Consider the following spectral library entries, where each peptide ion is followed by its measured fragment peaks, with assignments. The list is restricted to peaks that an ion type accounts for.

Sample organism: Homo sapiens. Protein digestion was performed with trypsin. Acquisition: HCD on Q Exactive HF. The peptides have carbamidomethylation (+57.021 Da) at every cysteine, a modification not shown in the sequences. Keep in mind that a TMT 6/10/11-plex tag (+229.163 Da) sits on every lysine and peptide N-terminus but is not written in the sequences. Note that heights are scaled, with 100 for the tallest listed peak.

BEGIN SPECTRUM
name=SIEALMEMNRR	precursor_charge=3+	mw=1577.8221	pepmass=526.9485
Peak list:
- 112.087 = 16 "R-NH3 immonium"
- 157.108 = 6 "y1-H2O"
- 158.093 = 11 "y1-NH3"
- 175.119 = 65 "y1"
- 230.170 = 60 "intact tag"
- 233.096 = 6 "int(ME-CO)"
- 243.134 = 7 "int(IE)"
- 261.090 = 9 "int(ME)"
- 288.655 = 16 "y4²⁺"
- 289.207 = 7 "a1"
- 314.171 = 7 "int(IEA)"
- 317.202 = 30 "b1"
- 402.291 = 16 "a2"
- 428.236 = 11 "y3-NH3"
- 430.286 = 44 "b2"
- 510.758 = 8 "y8²⁺"
- 531.334 = 15 "a3"
- 559.278 = 19 "y4-NH3"
- 559.329 = 100 "b3"
- 602.372 = 18 "a4"
- 630.366 = 92 "b4"
- 688.319 = 21 "y5-NH3"
- 715.455 = 9 "a5"
- 743.450 = 31 "b5"
- 819.360 = 23 "y6-NH3"
- 932.444 = 5 "y7-NH3"
- 1003.482 = 7 "y8-NH3"
- 1132.524 = 8 "y9-NH3"
END SPECTRUM
Certainty: firm, 99%

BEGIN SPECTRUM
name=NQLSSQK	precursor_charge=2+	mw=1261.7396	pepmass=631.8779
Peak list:
- 230.170 = 100 "intact tag"
- 316.218 = 9 "a1"
- 344.213 = 28 "b1"
- 376.276 = 30 "y1"
- 444.277 = 13 "a2"
- 472.272 = 39 "b2"
- 487.308 = 3 "y2-NH3"
- 504.334 = 10 "y2"
- 557.361 = 8 "a3"
- 585.356 = 15 "b3"
- 591.367 = 13 "y3"
- 623.364 = 7 "precursor-NH3²⁺"
- 644.392 = 3 "a4"
- 672.388 = 13 "b4"
- 678.398 = 23 "y4"
- 731.424 = 3 "a5"
- 741.409 = 3 "b5-H2O"
- 759.420 = 6 "b5"
- 791.482 = 12 "y5"
- 887.479 = 7 "b6"
- 902.517 = 4 "y6-NH3"
- 919.541 = 6 "y6"
END SPECTRUM
Certainty: firm, 99%

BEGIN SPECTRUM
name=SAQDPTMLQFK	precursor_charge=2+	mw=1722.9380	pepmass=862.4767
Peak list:
- 120.081 = 10 "F immonium"
- 171.113 = 4 "int(PT-CO)"
- 181.097 = 6 "int(PT-H2O)"
- 199.108 = 5 "int(PT)"
- 213.087 = 3 "int(DP)"
- 230.170 = 100 "intact tag"
- 289.207 = 11 "a1"
- 312.137 = 5 "int(PTM-H2O)"
- 317.202 = 28 "b1"
- 330.148 = 6 "int(PTM)"
- 360.244 = 10 "a2"
- 376.276 = 29 "y1"
- 388.239 = 21 "b2"
- 443.232 = 4 "int(PTML)"
- 488.303 = 12 "a3"
- 516.297 = 18 "b3"
- 523.345 = 21 "y2"
- 571.289 = 4 "int(PTMLQ)"
- 631.325 = 69 "b4"
- 634.376 = 5 "y3-NH3"
- 651.402 = 13 "y3"
- 764.486 = 9 "y4"
- 801.432 = 4 "a6"
- 829.425 = 9 "b6"
- 895.526 = 5 "y5"
- 932.471 = 4 "a7"
- 960.469 = 6 "b7"
- 1073.549 = 6 "b8"
- 1093.629 = 18 "y7"
- 1094.630 = 18 "y7+i"
- 1201.610 = 4 "b9"
END SPECTRUM
Certainty: firm, 99%

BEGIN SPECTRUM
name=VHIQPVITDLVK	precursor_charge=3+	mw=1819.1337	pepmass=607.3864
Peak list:
- 110.072 = 15 "H immonium"
- 169.134 = 44 "int(PV-CO)"
- 197.128 = 27 "int(PV)"
- 217.082 = 4 "int(TD)"
- 230.170 = 56 "intact tag"
- 233.652 = 9 "b2²⁺"
- 242.150 = 4 "int(IQ)"
- 290.194 = 5 "b3²⁺"
- 301.244 = 10 "a1"
- 329.238 = 29 "b1"
- 330.166 = 6 "int(ITD)"
- 354.224 = 59 "b4²⁺"
- 376.276 = 55 "y1"
- 402.750 = 8 "b5²⁺"
- 438.303 = 11 "a2"
- 466.298 = 100 "b2"
- 475.344 = 38 "y2"
- 551.387 = 9 "a3"
- 579.382 = 43 "b3"
- 588.428 = 25 "y3"
- 679.446 = 6 "a4"
- 703.455 = 13 "y4"
- 707.440 = 48 "b4"
- 917.587 = 10 "y6"
END SPECTRUM
Certainty: firm, 99%

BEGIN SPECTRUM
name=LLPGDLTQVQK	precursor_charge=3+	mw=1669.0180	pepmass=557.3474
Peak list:
- 230.114 = 9 "int(TQ)"
- 230.170 = 80 "intact tag"
- 244.157 = 6 "y2-NH3²⁺"
- 270.108 = 22 "int(PGD)"
- 315.259 = 17 "a1"
- 343.254 = 55 "b1"
- 376.275 = 67 "y1"
- 383.192 = 5 "int(LPGD)"
- 428.343 = 7 "a2"
- 456.338 = 83 "b2"
- 486.324 = 6 "y2-H2O"
- 487.308 = 23 "y2-NH3"
- 504.334 = 51 "y2"
- 603.403 = 27 "y3"
- 610.412 = 10 "b4"
- 714.434 = 8 "y4-NH3"
- 725.439 = 100 "b5"
- 731.461 = 7 "y4"
- 838.523 = 10 "b6"
- 921.561 = 6 "b7-H2O"
- 939.571 = 4 "b7"
END SPECTRUM
Certainty: firm, 99%